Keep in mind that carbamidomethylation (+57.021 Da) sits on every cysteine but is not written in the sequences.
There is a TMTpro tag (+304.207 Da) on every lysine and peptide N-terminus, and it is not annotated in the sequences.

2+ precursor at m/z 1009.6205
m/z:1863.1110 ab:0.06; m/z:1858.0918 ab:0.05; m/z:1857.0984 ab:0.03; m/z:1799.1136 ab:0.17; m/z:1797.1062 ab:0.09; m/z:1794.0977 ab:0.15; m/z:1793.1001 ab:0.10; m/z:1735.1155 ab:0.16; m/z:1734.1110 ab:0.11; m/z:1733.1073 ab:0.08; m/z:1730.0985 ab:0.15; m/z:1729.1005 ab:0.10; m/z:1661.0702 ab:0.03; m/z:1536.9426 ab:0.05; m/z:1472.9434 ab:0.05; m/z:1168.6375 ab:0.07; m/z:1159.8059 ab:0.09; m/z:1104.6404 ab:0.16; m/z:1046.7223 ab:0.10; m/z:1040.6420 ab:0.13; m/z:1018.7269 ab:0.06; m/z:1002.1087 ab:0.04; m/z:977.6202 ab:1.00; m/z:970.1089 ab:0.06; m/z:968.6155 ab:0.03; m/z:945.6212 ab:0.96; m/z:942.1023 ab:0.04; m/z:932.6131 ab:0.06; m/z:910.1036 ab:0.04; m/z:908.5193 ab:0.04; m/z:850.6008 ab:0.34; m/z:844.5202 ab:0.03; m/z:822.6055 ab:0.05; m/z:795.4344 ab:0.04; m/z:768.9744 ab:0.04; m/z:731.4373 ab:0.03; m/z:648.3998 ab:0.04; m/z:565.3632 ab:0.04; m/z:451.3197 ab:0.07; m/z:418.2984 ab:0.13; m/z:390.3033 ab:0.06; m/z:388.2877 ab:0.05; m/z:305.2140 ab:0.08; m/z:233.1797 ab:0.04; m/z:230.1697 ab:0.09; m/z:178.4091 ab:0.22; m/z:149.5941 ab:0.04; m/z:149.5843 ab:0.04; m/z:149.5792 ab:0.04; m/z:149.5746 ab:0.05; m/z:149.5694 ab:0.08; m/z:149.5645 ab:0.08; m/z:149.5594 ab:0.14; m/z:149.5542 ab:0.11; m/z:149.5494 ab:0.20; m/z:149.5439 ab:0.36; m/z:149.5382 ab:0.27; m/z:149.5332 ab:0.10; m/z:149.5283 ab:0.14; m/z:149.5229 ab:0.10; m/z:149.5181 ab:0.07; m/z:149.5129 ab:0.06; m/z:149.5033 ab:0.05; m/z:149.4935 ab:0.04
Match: IKPVLM(ox)M(ox)NK
Match probability: 90%
Modifications: oxidation on M6 and oxidation on M7 | Precursor mass error: +0.7 ppm | Share of listed intensity explained: 32% | From protein: Elongation factor 2 (EEF2, P13639) | Location: 151-159 | Order not fixed by the main ion series: P3-V4
Assigned peaks:
m/z:1863.1110 ab:0.06 assignment:?; m/z:1858.0918 ab:0.05 assignment:?; m/z:1857.0984 ab:0.03 assignment:?; m/z:1799.1136 ab:0.17 assignment:?; m/z:1797.1062 ab:0.09 assignment:?; m/z:1794.0977 ab:0.15 assignment:?; m/z:1793.1001 ab:0.10 assignment:?; m/z:1735.1155 ab:0.16 assignment:?; m/z:1734.1110 ab:0.11 assignment:?; m/z:1733.1073 ab:0.08 assignment:?; m/z:1730.0985 ab:0.15 assignment:?; m/z:1729.1005 ab:0.10 assignment:?; m/z:1661.0702 ab:0.03 assignment:?; m/z:1536.9426 ab:0.05 assignment:y8-CH4SO; m/z:1472.9434 ab:0.05 assignment:?; m/z:1168.6375 ab:0.07 assignment:y7; m/z:1159.8059 ab:0.09 assignment:b5; m/z:1104.6404 ab:0.16 assignment:y7-CH4SO; m/z:1046.7223 ab:0.10 assignment:b4; m/z:1040.6420 ab:0.13 assignment:?; m/z:1018.7269 ab:0.06 assignment:a4; m/z:1002.1087 ab:0.04 assignment:?; m/z:977.6202 ab:1.00 assignment:parent-CH4SO 2+; m/z:970.1089 ab:0.06 assignment:?; m/z:968.6155 ab:0.03 assignment:?; m/z:945.6212 ab:0.96 assignment:?; m/z:942.1023 ab:0.04 assignment:?; m/z:932.6131 ab:0.06 assignment:?; m/z:910.1036 ab:0.04 assignment:?; m/z:908.5193 ab:0.04 assignment:y5-CH4SO; m/z:850.6008 ab:0.34 assignment:b2; m/z:844.5202 ab:0.03 assignment:?; m/z:822.6055 ab:0.05 assignment:a2; m/z:795.4344 ab:0.04 assignment:y4-CH4SO; m/z:768.9744 ab:0.04 assignment:?; m/z:731.4373 ab:0.03 assignment:?; m/z:648.3998 ab:0.04 assignment:y3-CH4SO; m/z:565.3632 ab:0.04 assignment:y2; m/z:451.3197 ab:0.07 assignment:y1; m/z:418.2984 ab:0.13 assignment:b1; m/z:390.3033 ab:0.06 assignment:a1; m/z:388.2877 ab:0.05 assignment:?; m/z:305.2140 ab:0.08 assignment:whole tag; m/z:233.1797 ab:0.04 assignment:?; m/z:230.1697 ab:0.09 assignment:?; m/z:178.4091 ab:0.22 assignment:?; m/z:149.5941 ab:0.04 assignment:?; m/z:149.5843 ab:0.04 assignment:?; m/z:149.5792 ab:0.04 assignment:?; m/z:149.5746 ab:0.05 assignment:?; m/z:149.5694 ab:0.08 assignment:?; m/z:149.5645 ab:0.08 assignment:?; m/z:149.5594 ab:0.14 assignment:?; m/z:149.5542 ab:0.11 assignment:?; m/z:149.5494 ab:0.20 assignment:?; m/z:149.5439 ab:0.36 assignment:?; m/z:149.5382 ab:0.27 assignment:?; m/z:149.5332 ab:0.10 assignment:?; m/z:149.5283 ab:0.14 assignment:?; m/z:149.5229 ab:0.10 assignment:?; m/z:149.5181 ab:0.07 assignment:?; m/z:149.5129 ab:0.06 assignment:?; m/z:149.5033 ab:0.05 assignment:?; m/z:149.4935 ab:0.04 assignment:?

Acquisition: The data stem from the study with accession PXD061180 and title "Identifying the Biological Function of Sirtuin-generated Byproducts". The sample material stems from Homo sapiens. The digest was prepared with trypsin. The measurements used Orbitrap Fusion Lumos as the mass spectrometer and HCD for fragmentation.